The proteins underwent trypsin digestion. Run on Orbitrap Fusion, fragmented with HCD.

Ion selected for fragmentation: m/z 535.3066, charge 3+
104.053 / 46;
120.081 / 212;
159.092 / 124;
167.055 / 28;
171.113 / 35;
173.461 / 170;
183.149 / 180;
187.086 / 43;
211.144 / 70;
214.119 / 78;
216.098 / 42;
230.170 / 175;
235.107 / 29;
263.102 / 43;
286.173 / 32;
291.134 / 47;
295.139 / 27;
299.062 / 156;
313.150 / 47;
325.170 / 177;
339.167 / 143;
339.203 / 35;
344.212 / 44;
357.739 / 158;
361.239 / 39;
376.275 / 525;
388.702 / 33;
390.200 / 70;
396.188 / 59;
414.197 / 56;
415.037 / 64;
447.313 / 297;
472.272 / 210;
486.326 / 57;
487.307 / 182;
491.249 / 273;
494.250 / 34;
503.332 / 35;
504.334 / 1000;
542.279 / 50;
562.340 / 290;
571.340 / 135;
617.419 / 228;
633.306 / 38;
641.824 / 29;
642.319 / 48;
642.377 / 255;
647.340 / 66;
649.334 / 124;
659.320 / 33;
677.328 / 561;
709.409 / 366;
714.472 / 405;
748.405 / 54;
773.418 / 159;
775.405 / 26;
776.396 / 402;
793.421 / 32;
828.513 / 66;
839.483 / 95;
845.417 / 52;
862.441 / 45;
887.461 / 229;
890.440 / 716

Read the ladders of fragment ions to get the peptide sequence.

The 3+ precursor ion, m/z 535.3066, has neutral mass 1602.898 Da.

The y series goes from the C-terminus, and its starting value is water plus a proton (19.018):
y1 376.275: +357.257 = K(+229.16)
y2 504.334: +128.059 = Q
y3 617.419: +113.085 = L/I
y4 714.472: +97.053 = P
y5 828.513: +114.041 = N
The gap from the last y ion to the whole peptide (MH+) is 775.39, which corresponds to an unassigned stretch

From the N-terminus, the b series, with one proton (1.007) as its origin:
b1 390.200: +389.193 = C(+57.02) with the terminal +229.16
b2 491.249: +101.049 = T
b3 677.328: +186.079 = W
b4 776.396: +99.068 = V
b5 890.440: +114.044 = N

Match = (+229.16)-C(+57.02)TWVNPLQK(+229.16), mass (calc.) = 1602.896 Da. The ladders do not distinguish L from I.

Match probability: 0.99
Explained peaks: y1 at 376.275, y2 at 504.334, y3 at 617.419, y4 at 714.472, y4^2 at 357.739, y5 at 828.513, b1 at 390.200, b2 at 491.249, b3 at 677.328, b4 at 776.396, b5 at 890.440, y2-18 at 486.326, y2-17 at 487.307, b3-18 at 659.320, a3 at 649.334, a4 at 748.405, a5 at 862.441, int. PL-28 at 183.149, int. PL at 211.144, int. VN at 214.119, int. PLQ at 339.203, Imm-W at 159.092, intact tag at 230.170